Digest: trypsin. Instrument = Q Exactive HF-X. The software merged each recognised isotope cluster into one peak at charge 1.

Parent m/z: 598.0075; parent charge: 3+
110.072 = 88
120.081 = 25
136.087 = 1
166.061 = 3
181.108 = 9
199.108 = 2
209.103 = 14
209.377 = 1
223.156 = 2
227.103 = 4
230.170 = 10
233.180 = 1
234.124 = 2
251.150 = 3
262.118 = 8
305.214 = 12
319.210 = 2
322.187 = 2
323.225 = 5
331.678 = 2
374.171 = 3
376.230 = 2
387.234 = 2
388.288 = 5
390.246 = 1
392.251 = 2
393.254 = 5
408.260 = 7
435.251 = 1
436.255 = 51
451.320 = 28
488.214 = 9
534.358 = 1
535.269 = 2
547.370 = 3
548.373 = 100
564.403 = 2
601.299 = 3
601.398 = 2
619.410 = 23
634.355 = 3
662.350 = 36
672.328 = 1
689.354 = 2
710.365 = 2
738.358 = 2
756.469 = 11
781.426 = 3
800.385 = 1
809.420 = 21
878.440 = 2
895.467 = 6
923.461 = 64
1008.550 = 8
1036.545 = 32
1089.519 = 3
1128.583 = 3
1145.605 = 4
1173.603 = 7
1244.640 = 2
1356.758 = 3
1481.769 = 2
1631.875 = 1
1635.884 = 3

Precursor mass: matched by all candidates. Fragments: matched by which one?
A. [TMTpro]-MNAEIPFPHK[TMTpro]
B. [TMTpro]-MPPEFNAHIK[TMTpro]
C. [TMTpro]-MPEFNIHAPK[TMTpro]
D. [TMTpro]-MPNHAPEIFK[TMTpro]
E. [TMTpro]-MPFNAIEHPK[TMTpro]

Pick C, [TMTpro]-MPEFNIHAPK[TMTpro].

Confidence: confident
Assigned peaks:
ion	m/z
y2	548.373
imm(H)	110.072
b5	923.461
b1	436.255
b3	662.350
b6	1036.545
y1	451.320
imm(F)	120.081
y3	619.410
b4	809.420
int. HA	209.103
tag ion	305.214
y4	756.469
int. PEFN	488.214
int. HA-CO	181.108
int. FN	262.118
a6	1008.550
a1	408.260
b7	1173.603
a5	895.467
int. PE	227.103
a7	1145.605
a4	781.426
int. PEFNI	601.299
int. IH	251.150
y9	1356.758
a3	634.355
int. PEF	374.171
int. PEFNIH	738.358
b8	1244.640
y3-H2O	601.398
int. PE-CO	199.108
int. IHA	322.187
int. IH-CO	223.156
int. FN-CO	234.124